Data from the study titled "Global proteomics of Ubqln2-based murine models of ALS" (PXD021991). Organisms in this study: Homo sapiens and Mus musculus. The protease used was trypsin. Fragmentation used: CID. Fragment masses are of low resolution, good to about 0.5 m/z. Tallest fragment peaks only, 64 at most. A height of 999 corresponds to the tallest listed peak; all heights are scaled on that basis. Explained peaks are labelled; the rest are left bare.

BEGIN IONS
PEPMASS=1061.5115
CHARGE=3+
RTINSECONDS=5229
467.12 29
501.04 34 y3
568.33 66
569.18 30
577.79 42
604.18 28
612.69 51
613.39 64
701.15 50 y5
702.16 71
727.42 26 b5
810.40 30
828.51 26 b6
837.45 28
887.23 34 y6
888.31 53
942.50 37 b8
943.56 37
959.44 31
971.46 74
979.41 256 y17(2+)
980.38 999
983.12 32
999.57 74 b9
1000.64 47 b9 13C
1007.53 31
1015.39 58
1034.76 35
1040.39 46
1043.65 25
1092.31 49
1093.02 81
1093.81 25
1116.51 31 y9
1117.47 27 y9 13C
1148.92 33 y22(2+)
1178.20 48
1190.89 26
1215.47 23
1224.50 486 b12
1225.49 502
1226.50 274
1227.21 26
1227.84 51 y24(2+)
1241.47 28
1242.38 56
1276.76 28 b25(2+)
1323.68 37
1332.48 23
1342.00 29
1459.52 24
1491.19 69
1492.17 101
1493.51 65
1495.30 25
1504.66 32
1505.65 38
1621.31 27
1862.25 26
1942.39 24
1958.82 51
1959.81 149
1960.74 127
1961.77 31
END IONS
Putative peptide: (tmt)-QAQVATGGGPGAPPGSQPDYSAAWAEYYR at M+1 85%; else something else 15%
Monoisotopic mass: 3180.5104 Da
Intensity explained: 24%
Bond coverage: 11 of 28
Residues whose order the peaks leave open: Q1-A5, P10-A12, P13-Y20, S21-A23, Y27-R29